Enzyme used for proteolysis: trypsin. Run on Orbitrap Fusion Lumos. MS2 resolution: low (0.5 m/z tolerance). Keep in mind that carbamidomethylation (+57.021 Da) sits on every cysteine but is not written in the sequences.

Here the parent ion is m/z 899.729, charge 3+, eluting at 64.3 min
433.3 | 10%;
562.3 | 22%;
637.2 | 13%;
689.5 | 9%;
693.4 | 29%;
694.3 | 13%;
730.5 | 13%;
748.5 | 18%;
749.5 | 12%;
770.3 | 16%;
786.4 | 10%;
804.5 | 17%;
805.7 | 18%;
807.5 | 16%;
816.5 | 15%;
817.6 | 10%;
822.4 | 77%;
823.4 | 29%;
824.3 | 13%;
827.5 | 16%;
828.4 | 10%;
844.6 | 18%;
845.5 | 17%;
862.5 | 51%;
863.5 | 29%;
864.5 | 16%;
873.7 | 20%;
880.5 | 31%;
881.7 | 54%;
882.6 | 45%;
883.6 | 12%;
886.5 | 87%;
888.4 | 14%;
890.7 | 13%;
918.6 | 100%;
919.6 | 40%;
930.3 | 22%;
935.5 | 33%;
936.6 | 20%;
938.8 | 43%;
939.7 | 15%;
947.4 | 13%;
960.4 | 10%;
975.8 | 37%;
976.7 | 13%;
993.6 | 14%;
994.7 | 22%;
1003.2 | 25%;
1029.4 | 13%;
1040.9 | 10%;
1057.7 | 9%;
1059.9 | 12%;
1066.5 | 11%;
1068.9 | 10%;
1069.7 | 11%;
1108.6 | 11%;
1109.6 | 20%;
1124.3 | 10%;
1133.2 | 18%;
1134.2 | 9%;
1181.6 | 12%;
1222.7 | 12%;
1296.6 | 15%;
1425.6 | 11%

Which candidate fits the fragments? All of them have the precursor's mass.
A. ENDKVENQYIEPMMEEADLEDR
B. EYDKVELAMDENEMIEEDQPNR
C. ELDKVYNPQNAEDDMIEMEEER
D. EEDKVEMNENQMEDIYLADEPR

C fits best. A count of matched b and y ions gives 2 for A, 0 for B, 21 for C and 5 for D.

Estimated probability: 0.99
Assigned peaks: y3 = 433.3 | y4 = 562.3 | y5 = 693.4 | y6 = 822.4 | y7 = 935.5 | y8 = 1066.5 | y9 = 1181.6 | y10 = 1296.6 | y11 = 1425.6 | y15++ = 918.6 | y16++ = 975.8 | b6 = 748.5 | b7 = 862.5 | b11++ = 637.2 | b14++ = 816.5 | b15++ = 881.7 | b16++ = 938.8 | b17++ = 1003.2 | b19++ = 1133.2 | b6-H2O = 730.5 | b7-H2O = 844.6 | b14-H2O++ = 807.5 | y5 isotope = 694.3 | y6 isotope = 823.4 | b7 isotope = 863.5 | y7 isotope = 936.6